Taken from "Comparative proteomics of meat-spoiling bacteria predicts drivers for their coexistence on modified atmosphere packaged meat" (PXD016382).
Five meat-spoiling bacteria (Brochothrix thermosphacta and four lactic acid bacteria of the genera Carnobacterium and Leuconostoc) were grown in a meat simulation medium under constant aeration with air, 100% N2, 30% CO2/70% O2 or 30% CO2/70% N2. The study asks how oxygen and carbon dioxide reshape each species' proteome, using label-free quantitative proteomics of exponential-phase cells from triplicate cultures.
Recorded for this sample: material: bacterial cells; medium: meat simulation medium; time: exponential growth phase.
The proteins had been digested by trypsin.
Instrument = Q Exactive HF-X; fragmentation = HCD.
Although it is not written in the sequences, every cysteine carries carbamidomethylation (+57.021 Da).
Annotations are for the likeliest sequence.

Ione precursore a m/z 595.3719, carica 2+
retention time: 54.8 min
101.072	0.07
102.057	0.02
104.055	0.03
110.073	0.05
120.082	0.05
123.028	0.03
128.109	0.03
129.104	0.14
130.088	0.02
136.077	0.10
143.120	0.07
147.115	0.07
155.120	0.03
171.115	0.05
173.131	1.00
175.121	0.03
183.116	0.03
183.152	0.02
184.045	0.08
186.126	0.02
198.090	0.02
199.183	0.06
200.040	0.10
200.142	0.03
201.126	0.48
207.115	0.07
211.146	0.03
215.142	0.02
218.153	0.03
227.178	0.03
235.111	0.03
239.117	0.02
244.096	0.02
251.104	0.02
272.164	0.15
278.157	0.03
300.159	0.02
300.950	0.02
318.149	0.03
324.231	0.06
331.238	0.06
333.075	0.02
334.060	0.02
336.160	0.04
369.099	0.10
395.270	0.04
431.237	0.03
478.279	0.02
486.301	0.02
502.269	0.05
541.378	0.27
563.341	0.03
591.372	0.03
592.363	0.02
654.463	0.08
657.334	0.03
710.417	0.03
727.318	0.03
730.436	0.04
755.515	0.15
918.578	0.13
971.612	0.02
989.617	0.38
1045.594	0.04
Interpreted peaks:
mz,ion
147.115,y1 +K
218.153,y2 +A
331.238,y3 +L
541.378,y5 +PI
654.463,y6 +L
755.515,y7 +T
918.578,y8 +Y
989.617,y9 +A
201.126,b2 +TV
272.164,b3 +A
129.104,y1-H2O
130.088,y1-NH3
200.142,y2-H2O
971.612,y9-H2O
486.301,y9-H2O++
183.116,b2-H2O
173.131,a2
143.120,VA-CO internal
171.115,VA internal
183.152,LP-CO internal
199.183,IL-CO internal
207.115,AY-CO internal
211.146,LP internal
215.142,TL internal
227.178,IL internal
235.111,AY internal
318.149,AYT-H2O internal
324.231,LPI internal
336.160,AYT internal
395.270,PILA internal
136.077,imm(Y)
Peptide call: TVAYTLPILAK, near certain
Error: +14.6 ppm
Explained intensity: 76%
Backbone bonds with an ion: 8 of 10
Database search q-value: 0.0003
Protein match: DEAD/DEAH box helicase (RAK27_08325, A0AAW9K1C6)
Protein's organism: Carnobacterium maltaromaticum